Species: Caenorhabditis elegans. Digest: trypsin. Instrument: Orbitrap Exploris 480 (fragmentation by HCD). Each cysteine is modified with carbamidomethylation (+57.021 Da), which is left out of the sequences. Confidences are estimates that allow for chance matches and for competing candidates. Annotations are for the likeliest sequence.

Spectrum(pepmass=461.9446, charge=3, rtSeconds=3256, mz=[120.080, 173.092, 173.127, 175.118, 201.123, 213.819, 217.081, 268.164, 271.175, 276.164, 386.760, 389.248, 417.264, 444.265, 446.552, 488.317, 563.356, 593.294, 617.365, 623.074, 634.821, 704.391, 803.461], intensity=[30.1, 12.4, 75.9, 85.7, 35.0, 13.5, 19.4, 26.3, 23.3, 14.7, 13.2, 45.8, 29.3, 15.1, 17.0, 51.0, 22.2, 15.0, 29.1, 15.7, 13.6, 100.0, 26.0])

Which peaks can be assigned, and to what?
175.12 = y1 +R | 276.16 = y2 +T | 389.25 = y3 +I | 488.32 = y4 +V | 617.37 = y5 +E | 704.39 = y6 +S | 803.46 = y7 +V | 201.12 = b2 +TV | 563.36 = b6-H2O | 173.13 = a2 | 217.08 = internal-SE | 268.16 = internal-LGP

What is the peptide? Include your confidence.
1. TVLGPLVSEVITR, 0.99

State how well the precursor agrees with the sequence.
Theory gives m/z 461.9450; the error is then -1.0 ppm.

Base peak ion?
The peak at m/z 704.391 is the ion y6, which here means the last 6 residues (SEVITR), charge 1+.